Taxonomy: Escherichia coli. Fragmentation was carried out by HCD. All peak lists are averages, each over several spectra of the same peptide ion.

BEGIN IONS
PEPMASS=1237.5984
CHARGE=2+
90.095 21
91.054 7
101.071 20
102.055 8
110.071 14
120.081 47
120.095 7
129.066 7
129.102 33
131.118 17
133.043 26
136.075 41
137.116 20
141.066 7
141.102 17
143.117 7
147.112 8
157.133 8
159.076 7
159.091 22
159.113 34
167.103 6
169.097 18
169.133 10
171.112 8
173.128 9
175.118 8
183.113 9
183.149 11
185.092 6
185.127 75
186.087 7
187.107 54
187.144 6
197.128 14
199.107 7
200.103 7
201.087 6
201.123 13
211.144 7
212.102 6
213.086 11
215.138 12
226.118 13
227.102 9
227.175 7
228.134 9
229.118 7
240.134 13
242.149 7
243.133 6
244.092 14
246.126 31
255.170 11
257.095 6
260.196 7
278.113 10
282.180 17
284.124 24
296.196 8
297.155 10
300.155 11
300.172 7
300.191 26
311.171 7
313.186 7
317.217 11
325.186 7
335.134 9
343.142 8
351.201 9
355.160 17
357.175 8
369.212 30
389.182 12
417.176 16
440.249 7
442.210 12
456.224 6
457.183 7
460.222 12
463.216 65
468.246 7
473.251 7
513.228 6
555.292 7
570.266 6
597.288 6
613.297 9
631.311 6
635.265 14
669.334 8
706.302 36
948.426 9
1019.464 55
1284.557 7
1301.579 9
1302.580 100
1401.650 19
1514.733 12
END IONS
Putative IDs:
#1 SVLC(+57.02)IGGSWLVPADALEAGDYDR(+10.01) (99%)
Modified residues: carbamidomethylation on C4 and a heavy SILAC label on R23; Calculated monoisotopic mass: 2473.1823 Da; Intensity explained: 56%; Cleavages seen: 13 of 22; Species: Escherichia coli
Ion assignments:
101.07: int(AG-CO)
102.06: immonium E
129.07: int(AG)
133.04: immonium C(cam)
136.08: immonium Y
143.12: int(IG-CO)
159.09: immonium W
159.11: a2+
169.10: b2-H2O+
169.13: int(VP-CO)
171.11: int(IG)
185.13: y1+
187.11: b2+
197.13: int(VP)
201.09: int(EA)
215.14: int(LE-CO)
228.13: int(IGG)
243.13: int(LE)
244.09: int(AGD)
282.18: b3-H2O+
284.12: int(PAD)
300.16: y2+
300.17: int(WL)
300.19: b3+
355.16: int(PADA)
442.21: b4-H2O+
460.22: b4+
463.22: y3+
468.25: int(PADAL)
555.29: b5-H2O+
597.29: int(PADALE)
635.27: y5+
669.33: b7-H2O+
706.30: y6+
948.43: y8+
1019.46: y9+
1302.58: y12+
1401.65: y13+
1514.73: y14+